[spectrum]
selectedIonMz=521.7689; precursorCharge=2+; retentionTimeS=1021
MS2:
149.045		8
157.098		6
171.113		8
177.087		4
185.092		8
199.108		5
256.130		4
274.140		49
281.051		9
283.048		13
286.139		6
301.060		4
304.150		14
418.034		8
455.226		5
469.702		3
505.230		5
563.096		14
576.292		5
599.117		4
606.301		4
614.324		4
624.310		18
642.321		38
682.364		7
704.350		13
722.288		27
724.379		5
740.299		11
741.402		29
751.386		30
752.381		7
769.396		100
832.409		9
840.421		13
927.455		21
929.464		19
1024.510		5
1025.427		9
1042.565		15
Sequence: RPASVNGSPSA, probable
PTMs: none
Molecular formula: C42H71N15O16
Calculated mass: 1041.5203 Da
Error: +2.8 ppm
Cleavages seen: 3 of 10
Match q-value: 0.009
Order not fixed by the main ion series: R1-G7, S10-A11
Peak annotations: y2+ at 177.09, y3+ at 274.14, b7+ at 682.36, b8+ at 769.40, y3-H2O+ at 256.13, b8-H2O+ at 751.39, b8-NH3+ at 752.38, a8+ at 741.40
Probably co-isolated: NPQQQRMAA, charge 2, m/z 522.26; its peaks: y5+ at 576.29, y6+ at 704.35, y7+ at 832.41, y8+ at 929.46

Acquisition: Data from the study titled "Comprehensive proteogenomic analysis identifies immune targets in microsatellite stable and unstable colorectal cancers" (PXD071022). This sample is of Homo sapiens origin. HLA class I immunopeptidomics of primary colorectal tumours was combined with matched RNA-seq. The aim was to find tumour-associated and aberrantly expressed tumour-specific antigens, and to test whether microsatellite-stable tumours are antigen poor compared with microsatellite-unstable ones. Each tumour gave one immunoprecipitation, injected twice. Conditions of this sample: material: primary tumor tissue (large intestine); clinical group: mucinous adenocarcinoma; extract: HLA class I peptides (W6/32 immunoprecipitation). Digestion: none; peptides measured without protease treatment. Instrument | Orbitrap Ascend.